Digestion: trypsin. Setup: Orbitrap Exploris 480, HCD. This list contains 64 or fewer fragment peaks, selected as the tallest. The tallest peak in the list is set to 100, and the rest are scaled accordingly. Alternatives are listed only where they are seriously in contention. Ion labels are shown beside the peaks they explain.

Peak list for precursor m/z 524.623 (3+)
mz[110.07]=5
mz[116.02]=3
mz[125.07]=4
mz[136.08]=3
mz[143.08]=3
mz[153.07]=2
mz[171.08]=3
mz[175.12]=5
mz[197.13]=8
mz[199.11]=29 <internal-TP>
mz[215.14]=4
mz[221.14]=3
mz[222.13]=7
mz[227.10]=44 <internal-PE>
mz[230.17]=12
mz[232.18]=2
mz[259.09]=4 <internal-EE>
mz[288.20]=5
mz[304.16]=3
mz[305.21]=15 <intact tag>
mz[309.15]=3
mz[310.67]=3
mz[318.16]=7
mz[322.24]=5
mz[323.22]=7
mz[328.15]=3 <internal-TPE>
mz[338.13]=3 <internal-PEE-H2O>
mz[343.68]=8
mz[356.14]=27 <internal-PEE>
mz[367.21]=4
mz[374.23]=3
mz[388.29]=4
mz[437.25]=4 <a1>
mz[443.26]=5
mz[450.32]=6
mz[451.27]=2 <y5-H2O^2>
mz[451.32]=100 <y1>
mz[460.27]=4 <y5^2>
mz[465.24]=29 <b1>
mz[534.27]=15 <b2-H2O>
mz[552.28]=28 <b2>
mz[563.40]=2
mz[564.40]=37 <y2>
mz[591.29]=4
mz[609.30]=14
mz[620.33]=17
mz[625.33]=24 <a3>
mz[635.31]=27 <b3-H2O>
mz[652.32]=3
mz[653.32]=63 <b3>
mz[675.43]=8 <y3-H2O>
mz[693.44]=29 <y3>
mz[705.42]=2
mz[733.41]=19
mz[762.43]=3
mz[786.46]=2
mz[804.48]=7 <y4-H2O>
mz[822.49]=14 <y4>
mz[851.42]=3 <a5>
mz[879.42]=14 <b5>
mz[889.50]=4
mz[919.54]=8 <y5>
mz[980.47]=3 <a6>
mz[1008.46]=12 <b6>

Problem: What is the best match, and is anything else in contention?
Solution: [TMTpro]-C[Carbamidomethyl]STPEEIK[TMTpro]
Assignment confidence: high
Also possible: n/a